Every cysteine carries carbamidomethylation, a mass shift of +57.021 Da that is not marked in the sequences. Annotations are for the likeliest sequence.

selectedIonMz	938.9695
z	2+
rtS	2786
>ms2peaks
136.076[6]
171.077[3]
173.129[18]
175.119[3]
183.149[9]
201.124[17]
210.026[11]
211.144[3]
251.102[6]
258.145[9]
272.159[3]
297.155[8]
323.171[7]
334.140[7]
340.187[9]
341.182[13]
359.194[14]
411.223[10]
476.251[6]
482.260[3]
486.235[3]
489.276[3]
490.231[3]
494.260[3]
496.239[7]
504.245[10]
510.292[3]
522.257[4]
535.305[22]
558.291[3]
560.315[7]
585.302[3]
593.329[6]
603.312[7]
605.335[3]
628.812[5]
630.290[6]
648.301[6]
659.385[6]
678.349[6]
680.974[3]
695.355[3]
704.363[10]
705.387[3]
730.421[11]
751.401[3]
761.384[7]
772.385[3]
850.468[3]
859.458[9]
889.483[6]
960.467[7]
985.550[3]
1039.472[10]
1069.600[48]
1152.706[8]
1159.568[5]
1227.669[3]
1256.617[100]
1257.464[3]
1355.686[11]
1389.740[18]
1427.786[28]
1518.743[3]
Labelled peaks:
ion	m/z
y4	496.239
y6	772.385
y8	960.467
y10	1159.568
y11	1256.617
y11 2+	628.812
y12	1355.686
y12 2+	678.349
y13	1518.743
b3	272.159
b4	359.194
b5	522.257
y2-NH3	201.124
b4-H2O	341.182
b5-H2O	504.245
b6-H2O	603.312
a5	494.260
int PAQ	297.155
int PAQTSY	648.301
immonium Y	136.076
What it could be:
1) GLTSYVPAQTSYIYDAK | secure
Modifications: none
Molecular formula: C86H129N19O28
Theoretical neutral mass: 1875.9254 Da
Matched intensity: 41%
From protein: Penicillin-binding protein 1B (mrcA, P74216)
Observed mass: 1875.924 Da
Stretches of unproven order: G1-T3, A8-Q9, T10-S11, Y12-I13, Y14-K17

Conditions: Taxon: Synechocystis sp. PCC 6803 substr. GT-I. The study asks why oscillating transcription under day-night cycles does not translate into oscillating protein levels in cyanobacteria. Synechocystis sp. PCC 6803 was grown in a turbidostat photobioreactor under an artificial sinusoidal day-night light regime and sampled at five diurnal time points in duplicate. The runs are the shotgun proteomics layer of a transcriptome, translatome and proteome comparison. Conditions of this sample: strain: PCC 6803 substrain GT-I; material: cells; medium: BG-11; setting: turbidostat photobioreactor, artificial day-night light regime, 7% CO2. Digestion was done with trypsin. Acquired on Q Exactive HF with HCD.